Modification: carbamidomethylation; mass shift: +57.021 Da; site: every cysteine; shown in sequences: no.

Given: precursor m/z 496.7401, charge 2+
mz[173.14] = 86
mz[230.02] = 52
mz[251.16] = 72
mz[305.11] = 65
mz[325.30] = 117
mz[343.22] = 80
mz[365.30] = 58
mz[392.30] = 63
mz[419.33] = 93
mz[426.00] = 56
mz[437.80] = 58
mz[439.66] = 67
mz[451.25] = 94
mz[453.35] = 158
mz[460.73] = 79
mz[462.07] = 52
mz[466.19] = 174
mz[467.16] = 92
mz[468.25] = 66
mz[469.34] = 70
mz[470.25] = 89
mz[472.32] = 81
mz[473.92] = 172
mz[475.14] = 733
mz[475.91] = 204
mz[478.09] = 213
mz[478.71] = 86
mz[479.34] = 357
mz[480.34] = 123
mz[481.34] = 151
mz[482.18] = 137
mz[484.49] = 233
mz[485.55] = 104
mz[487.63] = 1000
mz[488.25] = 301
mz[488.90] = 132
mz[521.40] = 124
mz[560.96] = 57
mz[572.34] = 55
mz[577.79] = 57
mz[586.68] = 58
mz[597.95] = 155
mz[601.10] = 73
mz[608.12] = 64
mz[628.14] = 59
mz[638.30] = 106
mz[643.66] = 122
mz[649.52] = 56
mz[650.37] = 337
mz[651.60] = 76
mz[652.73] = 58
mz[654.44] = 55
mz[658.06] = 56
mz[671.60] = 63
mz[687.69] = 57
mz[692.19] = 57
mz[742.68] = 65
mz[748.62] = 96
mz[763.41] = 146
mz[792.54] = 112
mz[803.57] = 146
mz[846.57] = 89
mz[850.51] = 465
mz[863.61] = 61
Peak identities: 230.02 is b2, 325.30 is b3-H2O, 343.22 is b3, 392.30 is y3, 472.32 is b4, 487.63 is parent-H2O 2+, 521.40 is y4, 650.37 is y5, 763.41 is y6, 846.57 is b7, 850.51 is y7
Rank 1: (carb)-VSLEENMK - fairly confident, 85%; or other - doubtful, 15%
Modified residues: carbamylation on the N-terminus; Calculated mass: 991.4644 Da; Share of listed intensity explained: 29%; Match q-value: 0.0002; Protein: Putative peroxiredoxin YkuU (ykuU, O34564); Residues: 27-34; Species: Bacillus subtilis; Measured neutral mass: 991.466 Da; Residues whose order the peaks leave open: N6-M7

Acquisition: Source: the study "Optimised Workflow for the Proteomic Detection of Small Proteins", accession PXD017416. Species of origin: Bacillus subtilis subsp. subtilis str. 168. The sample: strain: 168 trp+; material: cells; extract: Lys-C digest; method: LTQ Orbitrap Elite, CID. Fragmentation type: CID. MS2 resolution: low (0.5 m/z tolerance).